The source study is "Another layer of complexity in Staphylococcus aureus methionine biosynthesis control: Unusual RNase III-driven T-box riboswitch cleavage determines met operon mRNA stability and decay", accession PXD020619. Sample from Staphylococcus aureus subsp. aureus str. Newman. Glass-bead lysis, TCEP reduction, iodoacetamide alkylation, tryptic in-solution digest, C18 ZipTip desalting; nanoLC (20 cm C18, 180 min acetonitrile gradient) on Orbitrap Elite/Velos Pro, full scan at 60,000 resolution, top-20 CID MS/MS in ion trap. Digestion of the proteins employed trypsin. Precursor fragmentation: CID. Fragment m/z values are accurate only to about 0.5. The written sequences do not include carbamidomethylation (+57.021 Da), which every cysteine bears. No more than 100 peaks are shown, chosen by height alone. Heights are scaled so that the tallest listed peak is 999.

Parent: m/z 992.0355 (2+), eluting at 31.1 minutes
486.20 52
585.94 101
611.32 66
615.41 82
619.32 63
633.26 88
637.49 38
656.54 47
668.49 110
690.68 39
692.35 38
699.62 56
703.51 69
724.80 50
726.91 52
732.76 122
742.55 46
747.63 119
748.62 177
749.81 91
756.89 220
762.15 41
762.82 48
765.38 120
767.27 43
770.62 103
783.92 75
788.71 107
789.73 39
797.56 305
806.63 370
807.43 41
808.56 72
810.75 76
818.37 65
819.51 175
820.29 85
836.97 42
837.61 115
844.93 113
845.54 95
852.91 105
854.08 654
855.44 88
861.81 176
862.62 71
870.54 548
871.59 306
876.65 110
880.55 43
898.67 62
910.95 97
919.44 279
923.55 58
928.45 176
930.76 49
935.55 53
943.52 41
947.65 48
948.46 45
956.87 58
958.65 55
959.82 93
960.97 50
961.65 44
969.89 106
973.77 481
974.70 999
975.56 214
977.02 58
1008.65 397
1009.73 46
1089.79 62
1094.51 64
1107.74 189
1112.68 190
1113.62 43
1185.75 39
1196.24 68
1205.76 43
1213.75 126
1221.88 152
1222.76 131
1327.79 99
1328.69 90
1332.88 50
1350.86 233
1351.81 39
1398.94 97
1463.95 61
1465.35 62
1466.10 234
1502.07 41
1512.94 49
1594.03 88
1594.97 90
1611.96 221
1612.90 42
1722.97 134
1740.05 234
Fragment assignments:
y6 656.54
y7 +N 770.62
y8 +T 871.59
y9 +H 1008.65
y10 +V 1107.74
y11 +N 1221.88
y12 +E 1350.86
y14 +KD 1594.03
y14^2+ 797.56
y15^2+ +I 854.08
b7 876.65
b9 +VH 1112.68
b10 +T 1213.75
b11 +N 1327.79
b12 +A 1398.94
b13 +N 1512.94
b14 +V 1611.96
b14^2+ 806.63
b15 +K 1740.05
b15^2+ 870.54
y10-18 1089.79
y12-18 1332.88
y14-18^2+ 788.71
b5-18 615.41
b8-17 958.65
b15-17 1722.97
a8 947.65
a10 1185.75
y9 isotope 1009.73
b9 isotope 1113.62
y11 isotope 1222.76
b11 isotope 1328.69
y12 isotope 1351.81
y14 isotope 1594.97
b14 isotope 1612.90
What it could be:
#1 IYIKDENVHTNANVKPK (confidence 99%)
Modified residues: none
Calculated mass: 1982.0585 Da
Bonds covered: 13 of 16
Protein: Pyruvate carboxylase (pycA, A0A0H3JRU9)
Species: Staphylococcus aureus
Observed mass: 1982.056 Da